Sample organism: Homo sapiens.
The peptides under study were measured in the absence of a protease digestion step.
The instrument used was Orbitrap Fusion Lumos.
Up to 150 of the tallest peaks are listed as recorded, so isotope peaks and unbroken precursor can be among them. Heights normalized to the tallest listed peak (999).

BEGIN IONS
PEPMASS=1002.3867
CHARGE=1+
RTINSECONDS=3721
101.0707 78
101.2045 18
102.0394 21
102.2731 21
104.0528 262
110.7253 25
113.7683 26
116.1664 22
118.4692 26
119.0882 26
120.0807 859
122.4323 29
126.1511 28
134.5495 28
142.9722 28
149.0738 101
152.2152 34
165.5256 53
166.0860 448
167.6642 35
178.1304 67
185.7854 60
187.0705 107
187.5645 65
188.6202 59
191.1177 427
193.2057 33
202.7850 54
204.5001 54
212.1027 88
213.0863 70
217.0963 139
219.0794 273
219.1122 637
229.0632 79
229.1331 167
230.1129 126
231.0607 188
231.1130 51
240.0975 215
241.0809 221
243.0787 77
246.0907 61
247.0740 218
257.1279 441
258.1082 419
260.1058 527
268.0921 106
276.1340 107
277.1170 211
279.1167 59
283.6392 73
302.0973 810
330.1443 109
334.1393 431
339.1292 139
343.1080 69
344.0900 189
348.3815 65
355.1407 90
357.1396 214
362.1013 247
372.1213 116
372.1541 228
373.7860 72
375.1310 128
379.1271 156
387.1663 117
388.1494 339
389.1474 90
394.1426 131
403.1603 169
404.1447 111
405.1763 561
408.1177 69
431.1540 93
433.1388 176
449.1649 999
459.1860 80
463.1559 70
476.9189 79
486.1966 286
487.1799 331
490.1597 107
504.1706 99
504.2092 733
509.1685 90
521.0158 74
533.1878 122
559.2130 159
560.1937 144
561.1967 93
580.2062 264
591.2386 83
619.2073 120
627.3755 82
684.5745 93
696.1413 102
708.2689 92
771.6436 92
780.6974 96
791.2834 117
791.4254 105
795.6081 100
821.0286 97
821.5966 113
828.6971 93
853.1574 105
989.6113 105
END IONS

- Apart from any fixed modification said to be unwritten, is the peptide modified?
  No, there is none to report.

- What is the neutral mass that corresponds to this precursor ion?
  Evaluating 1 × (m/z − 1.00728) gives 1001.379 Da.

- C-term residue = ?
  Phenylalanine, symbol F.

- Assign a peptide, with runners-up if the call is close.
  FADDMQEF
Match confidence: 0.99

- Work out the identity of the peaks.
  101.0707 is imm. Q; 104.0528 is imm. M; 120.0807 is imm. F; 166.0860 is y1; 191.1177 is a2; 219.1122 is b2; 277.1170 is y2-H2O; 302.0973 is int. ADD; 334.1393 is b3; 362.1013 is int. DDM; 375.1310 is int. DMQ; 389.1474 is int. MQE; 405.1763 is y3-H2O; 431.1540 is b4-H2O; 433.1388 is int. ADDM; 449.1649 is b4; 490.1597 is int. DDMQ; 580.2062 is b5; 708.2689 is b6

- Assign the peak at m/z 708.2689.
  m/z 708.2689, ion b6, the first 6 residues (FADDMQ), charge 1+.